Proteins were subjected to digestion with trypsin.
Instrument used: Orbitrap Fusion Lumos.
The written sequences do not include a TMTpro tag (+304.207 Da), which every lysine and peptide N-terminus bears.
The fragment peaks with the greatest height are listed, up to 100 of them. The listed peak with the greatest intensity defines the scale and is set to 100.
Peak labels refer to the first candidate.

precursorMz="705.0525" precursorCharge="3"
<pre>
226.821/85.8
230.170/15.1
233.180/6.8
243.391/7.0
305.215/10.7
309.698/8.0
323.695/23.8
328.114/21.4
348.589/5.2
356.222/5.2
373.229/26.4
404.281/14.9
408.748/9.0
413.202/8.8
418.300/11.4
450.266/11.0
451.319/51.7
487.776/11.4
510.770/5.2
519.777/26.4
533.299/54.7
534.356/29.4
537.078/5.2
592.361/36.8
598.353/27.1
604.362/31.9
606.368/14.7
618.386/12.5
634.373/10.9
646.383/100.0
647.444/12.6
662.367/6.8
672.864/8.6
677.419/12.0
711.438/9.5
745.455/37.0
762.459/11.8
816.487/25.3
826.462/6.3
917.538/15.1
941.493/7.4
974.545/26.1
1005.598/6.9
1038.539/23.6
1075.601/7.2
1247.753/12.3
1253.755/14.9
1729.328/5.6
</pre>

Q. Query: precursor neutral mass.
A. 2112.136 Da, where the mass equals 3 times (m/z − 1.00728).

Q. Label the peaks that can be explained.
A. 451.319 -> y1 | 598.353 -> y2 | 711.438 -> y3 | 356.222 -> y3^2 | 826.462 -> y4 | 941.493 -> y5 | 1038.539 -> y6 | 519.777 -> y6^2 | 533.299 -> b3 | 646.383 -> b4 | 745.455 -> b5 | 816.487 -> b6 | 917.538 -> b7 | 974.545 -> b8 | 1075.601 -> b9 | 534.356 -> y2-CH4SO | 647.444 -> y3-CH4SO | 487.776 -> y6-CH4SO^2 | 510.770 -> y6-H2O^2 | 618.386 -> a4 | 328.114 -> int(PDD) | 305.215 -> intact tag

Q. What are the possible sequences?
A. GGNIVATGTPDDIM[+15.9949]K
Est. probability: 0.99
Could also be: n/a